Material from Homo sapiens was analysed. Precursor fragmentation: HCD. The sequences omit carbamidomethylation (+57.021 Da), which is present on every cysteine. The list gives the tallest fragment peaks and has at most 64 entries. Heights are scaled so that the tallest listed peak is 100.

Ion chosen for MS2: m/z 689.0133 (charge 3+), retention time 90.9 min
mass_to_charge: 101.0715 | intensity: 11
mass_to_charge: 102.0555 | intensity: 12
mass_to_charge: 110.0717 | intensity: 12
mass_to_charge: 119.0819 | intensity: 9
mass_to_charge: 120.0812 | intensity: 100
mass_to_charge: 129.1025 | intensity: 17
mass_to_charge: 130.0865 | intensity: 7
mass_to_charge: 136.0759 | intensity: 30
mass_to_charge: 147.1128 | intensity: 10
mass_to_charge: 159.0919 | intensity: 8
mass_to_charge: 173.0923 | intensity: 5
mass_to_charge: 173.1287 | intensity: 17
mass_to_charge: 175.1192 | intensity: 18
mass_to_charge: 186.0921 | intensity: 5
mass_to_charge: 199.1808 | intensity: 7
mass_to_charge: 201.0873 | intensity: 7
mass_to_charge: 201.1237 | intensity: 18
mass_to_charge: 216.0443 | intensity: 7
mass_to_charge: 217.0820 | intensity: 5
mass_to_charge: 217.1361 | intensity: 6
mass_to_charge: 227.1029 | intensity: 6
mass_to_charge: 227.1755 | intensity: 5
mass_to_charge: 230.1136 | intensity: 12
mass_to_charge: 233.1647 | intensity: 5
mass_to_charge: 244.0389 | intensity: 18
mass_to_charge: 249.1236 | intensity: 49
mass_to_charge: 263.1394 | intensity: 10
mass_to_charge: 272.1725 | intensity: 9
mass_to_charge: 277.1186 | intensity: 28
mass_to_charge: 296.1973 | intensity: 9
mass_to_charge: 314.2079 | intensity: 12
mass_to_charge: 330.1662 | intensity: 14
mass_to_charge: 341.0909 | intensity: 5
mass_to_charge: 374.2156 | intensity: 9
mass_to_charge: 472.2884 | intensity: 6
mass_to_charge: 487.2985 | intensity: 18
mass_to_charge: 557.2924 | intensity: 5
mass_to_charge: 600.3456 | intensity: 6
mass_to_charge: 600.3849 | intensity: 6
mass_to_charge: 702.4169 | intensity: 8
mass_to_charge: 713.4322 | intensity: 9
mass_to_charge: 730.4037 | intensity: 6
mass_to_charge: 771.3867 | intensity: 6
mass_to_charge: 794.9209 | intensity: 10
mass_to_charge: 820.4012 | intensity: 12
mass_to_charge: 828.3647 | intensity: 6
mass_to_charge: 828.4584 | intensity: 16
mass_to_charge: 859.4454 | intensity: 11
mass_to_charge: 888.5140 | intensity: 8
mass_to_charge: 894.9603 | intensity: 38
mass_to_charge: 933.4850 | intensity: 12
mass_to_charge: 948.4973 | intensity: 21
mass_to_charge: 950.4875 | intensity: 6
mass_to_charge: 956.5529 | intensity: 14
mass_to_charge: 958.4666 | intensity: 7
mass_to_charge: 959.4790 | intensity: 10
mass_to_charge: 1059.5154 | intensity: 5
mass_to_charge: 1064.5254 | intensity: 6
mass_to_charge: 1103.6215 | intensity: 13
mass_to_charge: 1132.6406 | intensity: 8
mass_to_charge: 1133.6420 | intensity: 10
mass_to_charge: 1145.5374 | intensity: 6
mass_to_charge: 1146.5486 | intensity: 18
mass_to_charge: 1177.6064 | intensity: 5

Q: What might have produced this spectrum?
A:
1. FEAEEQDLFKDIQSLPR, 99%

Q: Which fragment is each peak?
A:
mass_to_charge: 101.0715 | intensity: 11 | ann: imm(Q)
mass_to_charge: 102.0555 | intensity: 12 | ann: imm(E)
mass_to_charge: 110.0717 | intensity: 12 | ann: ?
mass_to_charge: 119.0819 | intensity: 9 | ann: ?
mass_to_charge: 120.0812 | intensity: 100 | ann: imm(F)
mass_to_charge: 129.1025 | intensity: 17 | ann: ?
mass_to_charge: 130.0865 | intensity: 7 | ann: ?
mass_to_charge: 136.0759 | intensity: 30 | ann: ?
mass_to_charge: 147.1128 | intensity: 10 | ann: ?
mass_to_charge: 159.0919 | intensity: 8 | ann: ?
mass_to_charge: 173.0923 | intensity: 5 | ann: int EA-CO
mass_to_charge: 173.1287 | intensity: 17 | ann: int SL-CO
mass_to_charge: 175.1192 | intensity: 18 | ann: y1
mass_to_charge: 186.0921 | intensity: 5 | ann: ?
mass_to_charge: 199.1808 | intensity: 7 | ann: ?
mass_to_charge: 201.0873 | intensity: 7 | ann: int EA
mass_to_charge: 201.1237 | intensity: 18 | ann: int SL
mass_to_charge: 216.0443 | intensity: 7 | ann: ?
mass_to_charge: 217.0820 | intensity: 5 | ann: ?
mass_to_charge: 217.1361 | intensity: 6 | ann: ?
mass_to_charge: 227.1029 | intensity: 6 | ann: ?
mass_to_charge: 227.1755 | intensity: 5 | ann: ?
mass_to_charge: 230.1136 | intensity: 12 | ann: ?
mass_to_charge: 233.1647 | intensity: 5 | ann: ?
mass_to_charge: 244.0389 | intensity: 18 | ann: ?
mass_to_charge: 249.1236 | intensity: 49 | ann: a2
mass_to_charge: 263.1394 | intensity: 10 | ann: ?
mass_to_charge: 272.1725 | intensity: 9 | ann: y2
mass_to_charge: 277.1186 | intensity: 28 | ann: b2
mass_to_charge: 296.1973 | intensity: 9 | ann: ?
mass_to_charge: 314.2079 | intensity: 12 | ann: ?
mass_to_charge: 330.1662 | intensity: 14 | ann: ?
mass_to_charge: 341.0909 | intensity: 5 | ann: ?
mass_to_charge: 374.2156 | intensity: 9 | ann: ?
mass_to_charge: 472.2884 | intensity: 6 | ann: y4
mass_to_charge: 487.2985 | intensity: 18 | ann: ?
mass_to_charge: 557.2924 | intensity: 5 | ann: ?
mass_to_charge: 600.3456 | intensity: 6 | ann: y5
mass_to_charge: 600.3849 | intensity: 6 | ann: ?
mass_to_charge: 702.4169 | intensity: 8 | ann: ?
mass_to_charge: 713.4322 | intensity: 9 | ann: y6
mass_to_charge: 730.4037 | intensity: 6 | ann: y12++
mass_to_charge: 771.3867 | intensity: 6 | ann: ?
mass_to_charge: 794.9209 | intensity: 10 | ann: y13++
mass_to_charge: 820.4012 | intensity: 12 | ann: ?
mass_to_charge: 828.3647 | intensity: 6 | ann: ?
mass_to_charge: 828.4584 | intensity: 16 | ann: y7
mass_to_charge: 859.4454 | intensity: 11 | ann: y14++
mass_to_charge: 888.5140 | intensity: 8 | ann: ?
mass_to_charge: 894.9603 | intensity: 38 | ann: y15++
mass_to_charge: 933.4850 | intensity: 12 | ann: ?
mass_to_charge: 948.4973 | intensity: 21 | ann: ?
mass_to_charge: 950.4875 | intensity: 6 | ann: ?
mass_to_charge: 956.5529 | intensity: 14 | ann: y8
mass_to_charge: 958.4666 | intensity: 7 | ann: ?
mass_to_charge: 959.4790 | intensity: 10 | ann: y16++
mass_to_charge: 1059.5154 | intensity: 5 | ann: ?
mass_to_charge: 1064.5254 | intensity: 6 | ann: ?
mass_to_charge: 1103.6215 | intensity: 13 | ann: y9
mass_to_charge: 1132.6406 | intensity: 8 | ann: ?
mass_to_charge: 1133.6420 | intensity: 10 | ann: ?
mass_to_charge: 1145.5374 | intensity: 6 | ann: ?
mass_to_charge: 1146.5486 | intensity: 18 | ann: ?
mass_to_charge: 1177.6064 | intensity: 5 | ann: ?

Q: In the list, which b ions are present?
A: b2.

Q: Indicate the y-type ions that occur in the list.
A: y1, y2, y4, y5, y6, y7, y8, y9, y12, y13, y14, y15 and y16.

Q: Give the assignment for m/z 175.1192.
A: Identity of m/z 175.1192: y1 - the last residue (R), charge 1+.

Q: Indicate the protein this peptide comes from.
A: EH domain-containing protein 1 (EHD1, Q9H4M9), residues 271 to 287.